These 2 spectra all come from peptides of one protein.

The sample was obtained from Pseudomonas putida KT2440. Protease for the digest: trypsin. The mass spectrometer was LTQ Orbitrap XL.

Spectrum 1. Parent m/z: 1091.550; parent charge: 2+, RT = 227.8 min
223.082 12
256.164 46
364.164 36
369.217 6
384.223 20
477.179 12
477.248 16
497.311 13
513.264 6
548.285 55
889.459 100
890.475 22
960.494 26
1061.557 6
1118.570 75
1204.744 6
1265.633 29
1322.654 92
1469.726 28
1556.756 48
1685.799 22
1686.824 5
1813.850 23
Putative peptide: AAILGAESFGFGTAPMIALGC(cam)K - confident
Peak assignments:
b(3): 256.164
y(3): 364.164
y(4): 477.248
b(6): 497.311
y(5): 548.285
y(8): 889.459
y(9): 960.494
y(10): 1061.557
y(11): 1118.570
y(12): 1265.633
y(13): 1322.654
y(14): 1469.726
y(15): 1556.756
y(16): 1685.799
y(18): 1813.850

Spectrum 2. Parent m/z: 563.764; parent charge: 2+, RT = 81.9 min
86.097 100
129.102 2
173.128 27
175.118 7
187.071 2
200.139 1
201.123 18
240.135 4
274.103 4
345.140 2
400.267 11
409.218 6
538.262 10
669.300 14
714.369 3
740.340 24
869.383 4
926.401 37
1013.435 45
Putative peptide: ISGEAMEAYR - confident
Peak assignments:
L/I immonium: 86.097
a(2): 173.128
y(1): 175.118
int GE: 187.071
b(2): 201.123
b(3)-H2O: 240.135
int SGE: 274.103
int SGEA: 345.140
y(3): 409.218
y(4): 538.262
y(5): 669.300
y(6): 740.340
y(7): 869.383
y(8): 926.401
y(9): 1013.435

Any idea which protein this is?
Glutamate synthase [NADPH] large chain (gltB, Q88CV4).

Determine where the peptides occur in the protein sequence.
AAILGAESFGFGTAPMIALGCK (1081-1102), ISGEAMEAYR (1417-1426).

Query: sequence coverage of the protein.
Residue count: 32 covered of 1481 total (2%).